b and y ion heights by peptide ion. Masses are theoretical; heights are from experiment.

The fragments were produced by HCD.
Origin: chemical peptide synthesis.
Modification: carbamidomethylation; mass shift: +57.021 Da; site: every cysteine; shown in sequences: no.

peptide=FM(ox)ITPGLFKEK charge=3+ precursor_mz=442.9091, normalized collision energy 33
> 147.113   48 "y(1)"
> 276.155   35 "y(2)"
> 276.163   35 "y(4)^2"
> 295.111   46 "b(2)"
> 332.705   5 "y(5)^2"
> 404.250   38 "y(3)"
> 408.195   20 "b(3)"
> 409.742   100 "y(7)^2"
> 460.266   36 "y(8)^2"
> 509.243   31 "b(4)"
> 551.319   77 "y(4)"
> 663.317   14 "b(6)"
> 664.403   19 "y(5)"
> 721.424   42 "y(6)"
> 818.477   90 "y(7)"
> 919.525   23 "y(8)"

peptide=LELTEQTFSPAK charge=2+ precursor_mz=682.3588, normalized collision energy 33
> 147.113   12 "y(1)"
> 218.150   5 "y(2)"
> 243.134   100 "b(2)"
> 315.203   42 "y(3)"
> 356.218   9 "b(3)"
> 402.235   31 "y(4)"
> 454.230   2 "y(8)^2"
> 457.266   4 "b(4)"
> 504.753   2 "y(9)^2"
> 549.303   12 "y(5)"
> 586.308   2 "b(5)"
> 650.351   21 "y(6)"
> 714.367   1 "b(6)"
> 778.409   20 "y(7)"
> 907.452   31 "y(8)"
> 1008.500   47 "y(9)"
> 1121.584   36 "y(10)"
> 1250.626   7 "y(11)"

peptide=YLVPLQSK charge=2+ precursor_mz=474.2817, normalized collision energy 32
> 147.113   3 "y(1)"
> 234.145   5 "y(2)"
> 277.155   73 "b(2)"
> 286.674   13 "y(5)^2"
> 336.208   2 "y(6)^2"
> 362.203   14 "y(3)"
> 376.223   2 "b(3)"
> 475.287   9 "y(4)"
> 572.340   100 "y(5)"
> 671.409   50 "y(6)"
> 714.419   1 "b(6)"
> 784.493   5 "y(7)"

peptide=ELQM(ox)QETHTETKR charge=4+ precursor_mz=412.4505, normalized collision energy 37
> 175.119   68 "y(1)"
> 202.634   22 "y(3)^2"
> 243.134   2 "b(2)"
> 257.808   3 "y(6)^3"
> 291.491   4 "y(7)^3"
> 303.214   18 "y(2)"
> 317.680   13 "y(5)^2"
> 371.193   5 "b(3)"
> 386.209   33 "y(6)^2"
> 404.262   46 "y(3)"
> 436.733   21 "y(7)^2"
> 501.254   9 "y(8)^2"
> 533.304   51 "y(4)"
> 565.283   5 "y(9)^2"
> 634.352   100 "y(5)"
> 771.411   15 "y(6)"
> 872.458   10 "y(7)"
> 1001.501   3 "y(8)"

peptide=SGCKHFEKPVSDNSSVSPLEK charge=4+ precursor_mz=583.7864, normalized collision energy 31
> 145.061   4 "b(2)"
> 147.113   18 "y(1)"
> 243.650   12 "y(4)^2"
> 276.155   28 "y(2)"
> 285.626   4 "b(5)^2"
> 287.166   8 "y(5)^2"
> 305.091   9 "b(3)"
> 336.700   2 "y(6)^2"
> 389.239   12 "y(3)"
> 419.873   4 "b(11)^3"
> 423.682   5 "b(7)^2"
> 433.186   3 "b(4)"
> 458.215   9 "b(12)^3"
> 486.292   82 "y(4)"
> 487.729   11 "b(8)^2"
> 496.230   8 "b(13)^3"
> 525.240   8 "b(14)^3"
> 536.256   5 "b(9)^2"
> 554.251   4 "b(15)^3"
> 570.245   5 "b(5)"
> 573.324   100 "y(5)"
> 585.790   16 "b(10)^2"
> 629.306   17 "b(11)^2"
> 672.393   47 "y(6)"
> 686.330   3 "b(19)^3"
> 686.819   21 "b(12)^2"
> 717.314   6 "b(6)"
> 729.344   2 "b(20)^3"
> 743.841   18 "b(13)^2"
> 759.425   41 "y(7)"
> 787.357   10 "b(14)^2"
> 830.873   10 "b(15)^2"
> 846.356   8 "b(7)"
> 846.457   6 "y(8)"
> 960.500   3 "y(9)"
> 974.451   10 "b(8)"